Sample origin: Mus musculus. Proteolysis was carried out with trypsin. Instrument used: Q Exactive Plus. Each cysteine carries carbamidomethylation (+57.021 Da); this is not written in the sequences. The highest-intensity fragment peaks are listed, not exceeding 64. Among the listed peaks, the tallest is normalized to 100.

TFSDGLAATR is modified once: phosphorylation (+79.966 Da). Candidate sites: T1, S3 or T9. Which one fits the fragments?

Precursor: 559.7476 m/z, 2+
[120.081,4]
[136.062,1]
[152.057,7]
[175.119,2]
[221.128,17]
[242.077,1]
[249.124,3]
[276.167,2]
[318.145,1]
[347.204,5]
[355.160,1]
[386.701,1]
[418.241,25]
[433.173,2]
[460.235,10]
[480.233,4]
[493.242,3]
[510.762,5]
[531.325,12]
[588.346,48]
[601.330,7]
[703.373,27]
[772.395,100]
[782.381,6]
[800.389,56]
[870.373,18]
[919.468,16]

The ion evidence from b2 at 249.124 and y8 at 870.373 matches a modified S3 and not a modification on T1. S3 fits y4 at 418.241, y6 at 588.346 and y7 at 703.373; the alternative, T9, fails to. S3 bears the modification, and the peptide is TFS[+79.9663]DGLAATR.

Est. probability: 99%
Annotated peaks: imm(F) 120.081, y1 175.119, a2 221.128, b2 249.124, y2 276.167, b3-H3PO4 318.145, y3 347.204, y8-H3PO4++ 386.701, y4 418.241, b4-H3PO4 433.173, y9-H3PO4++ 460.235, prec-H3PO4++ 510.762, y5 531.325, y6 588.346, y7 703.373, y8-H3PO4 772.395, y8 870.373, y9-H3PO4 919.468